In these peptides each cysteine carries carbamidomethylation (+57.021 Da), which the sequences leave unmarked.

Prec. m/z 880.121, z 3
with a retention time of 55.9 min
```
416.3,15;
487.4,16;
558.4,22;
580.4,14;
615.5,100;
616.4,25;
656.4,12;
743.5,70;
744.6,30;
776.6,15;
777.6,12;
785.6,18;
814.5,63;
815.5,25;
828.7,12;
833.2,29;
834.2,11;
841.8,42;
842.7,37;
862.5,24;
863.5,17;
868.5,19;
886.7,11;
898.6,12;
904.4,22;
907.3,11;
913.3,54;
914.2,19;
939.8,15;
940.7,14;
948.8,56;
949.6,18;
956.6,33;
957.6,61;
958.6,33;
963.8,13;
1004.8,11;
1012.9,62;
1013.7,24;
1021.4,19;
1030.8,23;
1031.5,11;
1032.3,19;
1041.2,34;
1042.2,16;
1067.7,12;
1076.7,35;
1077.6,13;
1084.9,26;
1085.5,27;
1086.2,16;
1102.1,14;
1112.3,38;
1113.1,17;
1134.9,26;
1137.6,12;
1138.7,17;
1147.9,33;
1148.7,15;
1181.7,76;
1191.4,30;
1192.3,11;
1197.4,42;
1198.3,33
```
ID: EQLVQDLEEAREELAAAQGAAAVAR
Conf.: 0.99
Elemental formula: C110H184N34O41 | Intensity explained: 57% | Bond coverage: 16 of 24 | Taxon: Chlamydomonas reinhardtii | Observed mass: 2637.341 Da | Residues whose order the peaks leave open: E1-Q2, V4-Q5, E8-R11, A24-R25
Fragment ions:
* 416.3 = y4
* 487.4 = y5
* 558.4 = y6
* 580.4 = b5-H2O
* 615.5 = y7
* 616.4 = y7 M+1
* 656.4 = b11 2+
* 743.5 = y8
* 744.6 = y8 M+1
* 776.6 = b13-H2O 2+
* 785.6 = b13 2+
* 814.5 = y9
* 815.5 = y9 M+1
* 868.5 = b15-H2O 2+ or y10-NH3
* 907.3 = y18 2+
* 913.3 = b16 2+
* 948.8 = b17 2+
* 956.6 = y11
* 963.8 = y19 2+
* 1012.9 = b18 2+
* 1021.4 = y20 2+
* 1041.2 = b19 2+
* 1067.7 = b20-H2O 2+
* 1076.7 = b20 2+
* 1112.3 = b21 2+
* 1134.9 = y22 2+
* 1137.6 = b10-H2O
* 1138.7 = b22-H2O 2+
* 1147.9 = b22 2+
* 1191.4 = y23 2+
* 1197.4 = b23 2+

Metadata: The specimen is from Chlamydomonas reinhardtii. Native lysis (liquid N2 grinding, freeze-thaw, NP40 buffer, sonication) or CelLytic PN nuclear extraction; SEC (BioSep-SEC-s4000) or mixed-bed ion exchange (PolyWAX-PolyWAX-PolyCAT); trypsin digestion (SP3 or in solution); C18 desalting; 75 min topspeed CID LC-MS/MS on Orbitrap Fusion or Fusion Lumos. The proteins underwent trypsin digestion. Peptide fragmentation: CID. Fragment masses are of low resolution, good to about 0.5 m/z.